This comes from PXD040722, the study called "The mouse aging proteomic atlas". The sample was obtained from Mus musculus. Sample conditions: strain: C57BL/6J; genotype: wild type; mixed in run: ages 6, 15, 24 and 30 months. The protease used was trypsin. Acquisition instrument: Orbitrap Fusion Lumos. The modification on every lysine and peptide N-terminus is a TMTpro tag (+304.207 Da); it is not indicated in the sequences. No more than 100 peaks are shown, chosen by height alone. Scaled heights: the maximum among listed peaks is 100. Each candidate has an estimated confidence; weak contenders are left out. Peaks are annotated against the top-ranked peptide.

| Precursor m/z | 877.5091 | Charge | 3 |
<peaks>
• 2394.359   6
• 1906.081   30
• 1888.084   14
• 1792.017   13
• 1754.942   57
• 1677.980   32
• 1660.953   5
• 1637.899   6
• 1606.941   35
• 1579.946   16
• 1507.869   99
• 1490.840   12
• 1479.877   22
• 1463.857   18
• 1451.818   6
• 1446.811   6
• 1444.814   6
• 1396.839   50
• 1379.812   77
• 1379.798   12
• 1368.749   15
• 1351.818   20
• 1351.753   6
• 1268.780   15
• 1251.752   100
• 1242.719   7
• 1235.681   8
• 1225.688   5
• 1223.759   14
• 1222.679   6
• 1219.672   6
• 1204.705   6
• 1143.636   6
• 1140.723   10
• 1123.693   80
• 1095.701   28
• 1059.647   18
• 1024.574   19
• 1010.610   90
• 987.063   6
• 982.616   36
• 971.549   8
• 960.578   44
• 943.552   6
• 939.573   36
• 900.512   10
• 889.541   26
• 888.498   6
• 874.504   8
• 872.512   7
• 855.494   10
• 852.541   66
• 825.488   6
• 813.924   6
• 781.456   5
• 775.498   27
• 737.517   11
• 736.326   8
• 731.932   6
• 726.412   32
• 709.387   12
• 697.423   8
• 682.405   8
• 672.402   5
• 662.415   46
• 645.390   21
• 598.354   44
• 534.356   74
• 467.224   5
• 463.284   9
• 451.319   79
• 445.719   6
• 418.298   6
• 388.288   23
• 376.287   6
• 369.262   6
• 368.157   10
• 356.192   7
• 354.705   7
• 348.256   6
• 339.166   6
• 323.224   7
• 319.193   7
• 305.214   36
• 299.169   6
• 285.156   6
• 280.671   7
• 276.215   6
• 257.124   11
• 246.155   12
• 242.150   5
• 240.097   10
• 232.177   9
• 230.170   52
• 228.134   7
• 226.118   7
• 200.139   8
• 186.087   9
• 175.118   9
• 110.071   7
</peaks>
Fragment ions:
- 186.087: internal AN
- 200.139: internal QV-CO
- 228.134: internal QV
- 242.150: internal IQ
- 257.124: internal QQ
- 285.156: internal VAN
- 299.169: internal QVA
- 305.214: cleaved tag
- 356.192: internal QQV
- 369.262: b_1²⁺
- 451.319: y_1
- 534.356: y_2-CH4SO
- 598.354: y_2
- 662.415: y_3-CH4SO
- 709.387: y_3-NH3
- 726.412: y_3
- 737.517: b_1
- 775.498: y_4-CH4SO
- 852.541: b_2
- 889.541: y_5-CH4SO
- 939.573: b_3
- 960.578: y_6-CH4SO
- 982.616: a_4
- 1010.610: b_4
- 1024.574: y_6
- 1059.647: y_7-CH4SO
- 1095.701: a_5
- 1123.693: b_5
- 1223.759: a_6
- 1251.752: b_6
- 1351.818: a_7
- 1379.812: b_7
- 1479.877: a_8
- 1490.840: b_8-NH3
- 1507.869: b_8
- 1606.941: b_9
- 1660.953: b_10-NH3
- 1677.980: b_10
- 1792.017: b_11
- 1888.084: b_12-NH3
Candidate peptides:
1. KDSAIQQQVANLQM[+15.9949]K - 99%
Modifications: oxidation on M14
Calculated mass: 2629.5043 Da
Mass error: +0.4 ppm
Matched intensity: 67%
From protein: Cytoplasmic dynein 1 heavy chain 1 (Dync1h1, Q9JHU4)
Residues: 1226-1240
Observed mass: 2629.505 Da